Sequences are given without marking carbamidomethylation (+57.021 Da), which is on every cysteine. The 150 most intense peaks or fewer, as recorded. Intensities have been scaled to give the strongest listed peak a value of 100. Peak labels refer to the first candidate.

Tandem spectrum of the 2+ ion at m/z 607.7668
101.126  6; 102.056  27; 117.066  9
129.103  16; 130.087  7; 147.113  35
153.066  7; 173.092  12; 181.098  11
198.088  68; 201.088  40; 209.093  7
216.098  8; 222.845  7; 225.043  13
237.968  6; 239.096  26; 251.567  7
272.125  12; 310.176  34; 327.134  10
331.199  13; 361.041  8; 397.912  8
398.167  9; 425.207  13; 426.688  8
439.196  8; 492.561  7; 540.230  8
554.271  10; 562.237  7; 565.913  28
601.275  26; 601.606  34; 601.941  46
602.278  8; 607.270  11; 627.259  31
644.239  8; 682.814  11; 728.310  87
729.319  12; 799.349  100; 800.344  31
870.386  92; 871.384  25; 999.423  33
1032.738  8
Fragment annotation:
147.113: y1
310.176: y2
425.207: y3
540.230: y4
627.259: y5
728.310: y6
799.349: y7
870.386: y8
999.423: y9
216.098: b3
129.103: y1-H2O
130.087: y1-NH3
426.688: y8-H2O++
198.088: b3-H2O
327.134: b4-H2O
398.167: b5-H2O
117.066: a2
173.092: internal AT
201.088: internal AE
272.125: internal AEA
102.056: immonium E
729.319: y6 isotope
871.384: y8 isotope
Best match: GSAEAATSDDYK
Match probability: 99%
Elemental formula: C49H75N13O23; Theoretical neutral mass: 1213.5099 Da

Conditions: The sample comes from Homo sapiens. The experiment used HCD for fragmentation.